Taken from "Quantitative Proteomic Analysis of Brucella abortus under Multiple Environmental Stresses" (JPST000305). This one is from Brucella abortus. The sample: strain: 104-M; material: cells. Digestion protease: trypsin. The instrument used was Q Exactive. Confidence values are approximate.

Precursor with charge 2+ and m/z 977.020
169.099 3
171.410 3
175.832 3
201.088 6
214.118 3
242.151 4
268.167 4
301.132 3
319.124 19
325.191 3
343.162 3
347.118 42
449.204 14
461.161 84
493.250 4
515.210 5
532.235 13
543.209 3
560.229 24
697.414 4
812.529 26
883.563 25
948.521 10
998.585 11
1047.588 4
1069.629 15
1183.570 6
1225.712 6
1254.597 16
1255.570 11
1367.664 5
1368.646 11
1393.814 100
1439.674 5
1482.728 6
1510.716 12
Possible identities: {"C[Carbamidomethyl]WNVPAGVADAPGLVVTVK": 0.90}
Mods: carbamidomethylation on C1
Bonds covered: 8 of 18
Protein match: TolA, tolA protein (tolA, Q57BI2)
Position in protein: 273-291
Species: Brucella abortus
Order not fixed by the main ion series: C1-W2, P5-A6, G7-V8, P12-K19
Assignments:
169.099 3 PA internal
171.410 3 ?
175.832 3 ?
201.088 6 ?
214.118 3 NV internal
242.151 4 ?
268.167 4 VPA internal
301.132 3 WN internal
319.124 19 a2
325.191 3 ?
343.162 3 GVAD internal
347.118 42 b2
449.204 14 ?
461.161 84 b3
493.250 4 ?
515.210 5 ?
532.235 13 a4
543.209 3 b4-NH3
560.229 24 b4
697.414 4 y15^2
812.529 26 y8
883.563 25 y9
948.521 10 ?
998.585 11 y10
1047.588 4 ?
1069.629 15 y11
1183.570 6 ?
1225.712 6 y13
1254.597 16 ?
1255.570 11 ?
1367.664 5 ?
1368.646 11 ?
1393.814 100 y15
1439.674 5 ?
1482.728 6 ?
1510.716 12 ?